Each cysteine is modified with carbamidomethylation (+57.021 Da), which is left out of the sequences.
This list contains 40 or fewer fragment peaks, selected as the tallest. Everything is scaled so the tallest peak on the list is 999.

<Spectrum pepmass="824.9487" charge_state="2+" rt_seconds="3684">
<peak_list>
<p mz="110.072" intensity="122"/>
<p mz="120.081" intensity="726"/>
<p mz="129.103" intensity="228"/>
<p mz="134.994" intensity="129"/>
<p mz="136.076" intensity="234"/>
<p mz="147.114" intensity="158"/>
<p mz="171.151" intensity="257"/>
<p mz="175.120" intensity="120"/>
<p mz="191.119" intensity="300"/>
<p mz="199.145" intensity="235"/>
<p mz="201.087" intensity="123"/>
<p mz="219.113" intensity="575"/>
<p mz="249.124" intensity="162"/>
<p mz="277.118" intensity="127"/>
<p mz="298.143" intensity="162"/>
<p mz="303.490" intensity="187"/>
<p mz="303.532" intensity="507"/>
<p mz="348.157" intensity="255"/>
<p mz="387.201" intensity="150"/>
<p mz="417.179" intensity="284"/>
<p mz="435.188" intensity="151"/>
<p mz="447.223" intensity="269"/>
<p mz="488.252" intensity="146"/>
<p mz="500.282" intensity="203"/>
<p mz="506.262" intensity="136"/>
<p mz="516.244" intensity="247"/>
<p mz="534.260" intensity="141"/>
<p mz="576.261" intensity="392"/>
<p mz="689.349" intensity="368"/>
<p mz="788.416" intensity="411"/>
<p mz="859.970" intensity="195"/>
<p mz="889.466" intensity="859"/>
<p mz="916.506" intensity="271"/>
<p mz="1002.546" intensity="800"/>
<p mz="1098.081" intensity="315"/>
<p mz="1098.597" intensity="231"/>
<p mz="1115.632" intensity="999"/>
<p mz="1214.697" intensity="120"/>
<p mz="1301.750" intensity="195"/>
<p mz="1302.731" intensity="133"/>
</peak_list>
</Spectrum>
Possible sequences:
1. FAESVLLTVIENGEK [confident, 99%]
Modifications: none | Monoisotopic mass: 1647.8720 Da | Backbone bonds with an ion: 11 of 14 | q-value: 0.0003 | Precursor neutral mass: 1647.883 Da | Order not shown by the fragments: F1-A2, N12-E14
What each peak is: 120.081 = F immonium | 129.103 = y1-H2O | 147.114 = y1 | 191.119 = a2 | 201.087 = AE internal | 219.113 = b2 | 348.157 = b3 | 417.179 = b4-H2O | 435.188 = b4 | 447.223 = y4 | 506.262 = a5 | 516.244 = b5-H2O | 534.260 = b5 | 576.261 = y5 | 689.349 = y6 | 788.416 = y7 | 889.466 = y8 | 1002.546 = y9 | 1098.597 = y10-NH3 | 1115.632 = y10 | 1214.697 = y11 | 1301.750 = y12

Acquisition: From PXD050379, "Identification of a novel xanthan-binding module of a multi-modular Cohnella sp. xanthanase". Derived from Cohnella sp. Sample details: strain: 56 VKM B-36720; genome: JAZDQE000000000; material: culture supernatant (secretome); extract: in-gel tryptic digest. The proteins underwent trypsin digestion. Spectra were acquired by HCD fragmentation; the instrument was Q Exactive HF.